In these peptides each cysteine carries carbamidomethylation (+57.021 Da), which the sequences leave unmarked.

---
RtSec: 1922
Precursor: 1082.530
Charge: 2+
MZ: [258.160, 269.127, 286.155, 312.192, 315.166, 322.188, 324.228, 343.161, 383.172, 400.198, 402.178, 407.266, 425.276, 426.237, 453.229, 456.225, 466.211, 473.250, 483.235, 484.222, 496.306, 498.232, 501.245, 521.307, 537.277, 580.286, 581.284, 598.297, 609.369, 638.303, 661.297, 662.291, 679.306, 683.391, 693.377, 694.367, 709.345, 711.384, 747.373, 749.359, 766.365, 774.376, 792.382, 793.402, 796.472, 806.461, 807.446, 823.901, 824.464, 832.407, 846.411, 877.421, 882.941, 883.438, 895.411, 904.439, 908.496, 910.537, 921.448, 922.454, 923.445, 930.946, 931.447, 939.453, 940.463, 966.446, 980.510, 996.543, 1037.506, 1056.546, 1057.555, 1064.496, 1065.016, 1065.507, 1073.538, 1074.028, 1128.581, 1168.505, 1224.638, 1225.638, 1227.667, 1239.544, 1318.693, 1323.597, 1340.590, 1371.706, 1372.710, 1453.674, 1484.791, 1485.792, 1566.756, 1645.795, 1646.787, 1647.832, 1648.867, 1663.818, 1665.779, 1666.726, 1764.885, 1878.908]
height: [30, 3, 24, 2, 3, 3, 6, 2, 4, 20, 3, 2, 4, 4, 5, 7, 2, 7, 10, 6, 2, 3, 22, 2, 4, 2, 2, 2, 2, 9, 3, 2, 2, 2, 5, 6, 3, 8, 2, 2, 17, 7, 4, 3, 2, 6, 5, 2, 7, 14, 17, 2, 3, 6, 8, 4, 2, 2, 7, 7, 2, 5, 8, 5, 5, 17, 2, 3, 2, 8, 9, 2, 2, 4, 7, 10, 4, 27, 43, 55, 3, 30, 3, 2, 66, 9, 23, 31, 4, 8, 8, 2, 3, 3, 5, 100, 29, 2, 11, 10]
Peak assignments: 322.19 -> y2 +FR; 453.23 -> y3 +M; 581.28 -> y4 +Q; 638.30 -> y5 +G; 709.35 -> y6 +A; 766.37 -> y7 +G; 895.41 -> y8 +E; 966.45 -> y9 +A; 1168.51 -> y11 +SD; 1239.54 -> y12 +A; 1340.59 -> y13 +T; 1453.67 -> y14 +I; 1566.76 -> y15 +I; 1663.82 -> y16 +P; 832.41 -> y16 2+; 882.94 -> y17 2+ +T; 1878.91 -> y18 +N; 286.16 -> b2 +WV; 400.20 -> b3 +N; 501.25 -> b4 +T; 598.30 -> b5 +P; 711.38 -> b6 +I; 824.46 -> b7 +I; 996.54 -> b9 +TA; 662.29 -> y13-NH3 2+; 1645.80 -> y16-H2O; 1646.79 -> y16-NH3; 823.90 -> y16-NH3 2+; 930.95 -> y18-H2O 2+; 931.45 -> y18-NH3 2+; 383.17 -> b3-NH3; 483.24 -> b4-H2O; 484.22 -> b4-NH3; 580.29 -> b5-H2O; 693.38 -> b6-H2O; 694.37 -> b6-NH3; 806.46 -> b7-H2O; 807.45 -> b7-NH3; 908.50 -> b8-NH3; 258.16 -> a2; 473.25 -> a4; 683.39 -> a6; 796.47 -> a7; 1073.54 -> parent-H2O 2+; 1074.03 -> parent-NH3 2+; 312.19 -> int. TPI; 315.17 -> int. VNT; 324.23 -> int. PII; 425.28 -> int. TPII; 426.24 -> int. NTPI
Putative IDs:
1. WVNTPIITASDAEGAGQMFR (near certain, 99%)
Modifications: none
Molecular formula: C95H146N26O30S
Monoisotopic mass: 2163.0419 Da
Cleavages seen: 16 of 19
Protein: Asparagine--tRNA ligase (asnS, Q1DA04)
Neutral mass: 2163.045 Da
Specificity: one end was not made by the enzyme
Residues the ladder does not order: W1-V2, S10-D11, F19-R20

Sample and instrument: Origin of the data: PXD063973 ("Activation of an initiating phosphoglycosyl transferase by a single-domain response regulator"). Organism of origin: Myxococcus xanthus DK 1622. Experimental condition: strain: DK1622 background; material: cells. Digest: trypsin. Recorded with HCD fragmentation (instrument: Orbitrap Exploris 480).